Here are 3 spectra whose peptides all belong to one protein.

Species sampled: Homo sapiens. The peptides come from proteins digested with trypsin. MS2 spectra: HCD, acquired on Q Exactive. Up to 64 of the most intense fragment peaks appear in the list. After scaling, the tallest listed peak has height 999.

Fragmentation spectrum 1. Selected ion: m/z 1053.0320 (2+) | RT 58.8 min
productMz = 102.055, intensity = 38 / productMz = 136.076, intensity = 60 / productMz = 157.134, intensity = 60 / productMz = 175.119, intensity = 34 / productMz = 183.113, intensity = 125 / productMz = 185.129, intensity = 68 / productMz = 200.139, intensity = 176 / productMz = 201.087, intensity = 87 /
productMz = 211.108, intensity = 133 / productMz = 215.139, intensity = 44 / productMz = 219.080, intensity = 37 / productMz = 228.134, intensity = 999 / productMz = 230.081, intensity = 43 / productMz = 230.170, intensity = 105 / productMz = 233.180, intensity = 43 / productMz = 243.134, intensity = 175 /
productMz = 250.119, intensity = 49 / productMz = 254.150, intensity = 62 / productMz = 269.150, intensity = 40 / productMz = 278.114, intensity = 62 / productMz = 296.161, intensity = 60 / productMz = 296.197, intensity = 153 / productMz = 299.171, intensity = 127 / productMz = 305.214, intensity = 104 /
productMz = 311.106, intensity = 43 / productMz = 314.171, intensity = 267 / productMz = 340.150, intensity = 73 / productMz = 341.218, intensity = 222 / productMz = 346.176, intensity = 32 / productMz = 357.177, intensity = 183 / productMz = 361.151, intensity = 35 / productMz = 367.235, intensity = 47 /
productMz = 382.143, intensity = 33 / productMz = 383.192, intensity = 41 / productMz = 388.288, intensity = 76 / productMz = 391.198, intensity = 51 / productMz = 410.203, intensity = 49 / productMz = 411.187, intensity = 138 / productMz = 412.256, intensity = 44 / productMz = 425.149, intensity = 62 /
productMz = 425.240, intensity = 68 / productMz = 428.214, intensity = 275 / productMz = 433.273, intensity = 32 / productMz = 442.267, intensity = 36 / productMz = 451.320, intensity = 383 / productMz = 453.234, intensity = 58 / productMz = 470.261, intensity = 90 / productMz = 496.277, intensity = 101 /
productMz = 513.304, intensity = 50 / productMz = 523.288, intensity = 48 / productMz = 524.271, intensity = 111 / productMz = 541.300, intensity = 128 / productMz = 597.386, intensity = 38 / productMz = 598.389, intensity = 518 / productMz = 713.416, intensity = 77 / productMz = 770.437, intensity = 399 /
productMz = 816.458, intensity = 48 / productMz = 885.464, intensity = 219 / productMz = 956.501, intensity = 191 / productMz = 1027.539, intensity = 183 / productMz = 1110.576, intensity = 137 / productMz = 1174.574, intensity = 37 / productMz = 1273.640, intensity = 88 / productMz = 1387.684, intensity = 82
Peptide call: LNLEAINYM[Oxidation]AADGDFK[TMTpro], 99%
Identified fragments:
102.055,immonium E
136.076,immonium Y
157.134,int AI-CO
185.129,int AI
200.139,a2
201.087,int EA
211.108,b2-NH3
215.139,int LE-CO
219.080,int M[Oxidation]A
228.134,b2
243.134,int LE
250.119,int NY-CO
278.114,int NY
296.161,int LEA-H2O
299.171,int AIN
305.214,intact tag
311.106,int YM[Oxidation]
314.171,int LEA
341.218,b3
357.177,int NLE
382.143,int YM[Oxidation]A
391.198,int INY
425.149,int NYM[Oxidation]
428.214,int NLEA
442.267,a4
451.320,y1
453.234,b4-NH3
470.261,b4
513.304,a5
523.288,b5-H2O
524.271,b5-NH3
541.300,b5
598.389,y2
713.416,y3
770.437,y4
885.464,y5
956.501,y6
1027.539,y7
1110.576,y8-CH4SO
1174.574,y8
1273.640,y9-CH4SO
1387.684,y10-CH4SO

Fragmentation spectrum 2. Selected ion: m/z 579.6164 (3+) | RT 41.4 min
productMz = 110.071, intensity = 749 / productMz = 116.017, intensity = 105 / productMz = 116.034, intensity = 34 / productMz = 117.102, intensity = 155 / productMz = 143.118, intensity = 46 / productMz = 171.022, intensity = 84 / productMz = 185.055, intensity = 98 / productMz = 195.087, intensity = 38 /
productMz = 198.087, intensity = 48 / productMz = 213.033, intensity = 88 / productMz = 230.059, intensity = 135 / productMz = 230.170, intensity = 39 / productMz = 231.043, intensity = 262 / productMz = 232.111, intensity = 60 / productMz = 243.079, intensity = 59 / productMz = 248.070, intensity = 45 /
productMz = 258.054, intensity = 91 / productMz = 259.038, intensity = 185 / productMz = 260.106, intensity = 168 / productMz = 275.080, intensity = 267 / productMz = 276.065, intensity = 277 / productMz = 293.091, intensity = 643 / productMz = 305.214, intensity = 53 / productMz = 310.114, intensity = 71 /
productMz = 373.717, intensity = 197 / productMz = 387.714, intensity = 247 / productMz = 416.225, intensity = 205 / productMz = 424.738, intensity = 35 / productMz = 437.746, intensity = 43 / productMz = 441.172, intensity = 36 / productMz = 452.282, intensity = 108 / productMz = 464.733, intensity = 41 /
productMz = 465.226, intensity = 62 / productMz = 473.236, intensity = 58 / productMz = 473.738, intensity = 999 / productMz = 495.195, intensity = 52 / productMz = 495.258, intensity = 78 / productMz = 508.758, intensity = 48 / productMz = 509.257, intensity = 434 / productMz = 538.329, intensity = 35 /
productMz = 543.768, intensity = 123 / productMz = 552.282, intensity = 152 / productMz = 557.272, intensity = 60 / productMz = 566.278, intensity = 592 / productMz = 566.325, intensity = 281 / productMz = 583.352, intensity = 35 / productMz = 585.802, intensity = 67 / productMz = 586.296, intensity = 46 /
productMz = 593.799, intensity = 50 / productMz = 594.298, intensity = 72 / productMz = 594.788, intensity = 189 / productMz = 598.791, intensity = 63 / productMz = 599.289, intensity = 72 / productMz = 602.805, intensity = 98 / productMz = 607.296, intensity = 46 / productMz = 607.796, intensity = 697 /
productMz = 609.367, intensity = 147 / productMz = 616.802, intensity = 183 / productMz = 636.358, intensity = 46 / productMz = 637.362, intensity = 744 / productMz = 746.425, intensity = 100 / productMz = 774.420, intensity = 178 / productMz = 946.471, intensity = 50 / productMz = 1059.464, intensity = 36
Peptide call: [TMTpro]-FNAHGDANTIVC[Carbamidomethyl]N, 99%
Identified fragments:
110.071,immonium H
116.034,y1-NH3
195.087,int HG
232.111,int VC[Carbamidomethyl]-CO
260.106,int VC[Carbamidomethyl]
275.080,y2-H2O
276.065,y2-NH3
293.091,y2
305.214,intact tag
310.114,int HGD
387.714,b4++
416.225,b5++
452.282,b1
464.733,b6-H2O++
465.226,b6-NH3++
473.738,b6++
509.257,b7++
538.329,a2
557.272,b8-H2O++
566.278,b8++
566.325,b2
607.796,b9-H2O++
609.367,a3
616.802,b9++
637.362,b3
746.425,a4
774.420,b4
946.471,b6

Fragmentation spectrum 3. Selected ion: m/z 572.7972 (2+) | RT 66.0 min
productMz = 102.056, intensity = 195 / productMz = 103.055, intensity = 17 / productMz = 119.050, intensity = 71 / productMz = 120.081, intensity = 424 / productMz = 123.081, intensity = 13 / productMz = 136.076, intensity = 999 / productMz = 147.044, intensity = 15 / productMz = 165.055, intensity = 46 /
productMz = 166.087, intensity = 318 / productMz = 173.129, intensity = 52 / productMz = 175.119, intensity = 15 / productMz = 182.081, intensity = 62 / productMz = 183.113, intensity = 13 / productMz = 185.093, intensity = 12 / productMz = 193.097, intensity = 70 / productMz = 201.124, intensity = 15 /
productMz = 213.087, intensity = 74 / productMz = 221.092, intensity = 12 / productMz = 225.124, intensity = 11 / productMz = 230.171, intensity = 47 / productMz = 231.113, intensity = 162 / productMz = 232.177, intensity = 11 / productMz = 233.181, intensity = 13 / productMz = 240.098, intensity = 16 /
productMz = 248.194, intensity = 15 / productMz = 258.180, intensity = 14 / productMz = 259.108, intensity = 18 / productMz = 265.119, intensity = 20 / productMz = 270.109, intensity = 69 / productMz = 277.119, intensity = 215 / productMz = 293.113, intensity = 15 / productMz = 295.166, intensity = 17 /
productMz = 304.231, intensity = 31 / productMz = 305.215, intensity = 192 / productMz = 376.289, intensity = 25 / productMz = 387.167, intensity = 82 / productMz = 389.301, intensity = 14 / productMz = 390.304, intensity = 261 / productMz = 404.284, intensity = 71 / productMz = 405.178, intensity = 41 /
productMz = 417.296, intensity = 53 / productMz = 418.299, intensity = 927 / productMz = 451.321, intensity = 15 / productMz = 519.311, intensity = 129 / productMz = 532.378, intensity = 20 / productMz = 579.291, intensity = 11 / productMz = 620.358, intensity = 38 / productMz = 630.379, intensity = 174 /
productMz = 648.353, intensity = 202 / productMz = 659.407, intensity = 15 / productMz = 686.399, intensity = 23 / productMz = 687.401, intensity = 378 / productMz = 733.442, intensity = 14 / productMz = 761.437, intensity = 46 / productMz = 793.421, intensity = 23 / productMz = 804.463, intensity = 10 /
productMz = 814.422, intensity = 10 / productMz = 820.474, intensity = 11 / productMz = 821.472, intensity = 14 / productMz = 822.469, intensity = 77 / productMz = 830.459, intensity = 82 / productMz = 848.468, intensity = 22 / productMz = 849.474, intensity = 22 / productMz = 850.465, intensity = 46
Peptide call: [TMTpro]-LPDGYEF, 95%
Identified fragments:
102.056,immonium E
120.081,immonium F
136.076,immonium Y
166.087,y1
185.093,int PD-CO
193.097,int GY-CO
213.087,int PD
221.092,int GY
265.119,int YE-CO
270.109,int PDG
277.119,y2-H2O
293.113,int YE
305.215,intact tag
390.304,a1
418.299,b1
630.379,b3
659.407,a4
687.401,b4
822.469,a5
850.465,b5

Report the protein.
Galectin-1 (LGALS1, P09382).

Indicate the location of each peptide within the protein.
FNAHGDANTIVCN (50-62), LPDGYEF (101-107), LNLEAINYMAADGDFK (113-128).

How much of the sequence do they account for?
Sequence coverage is 27% (36 of 135 residues).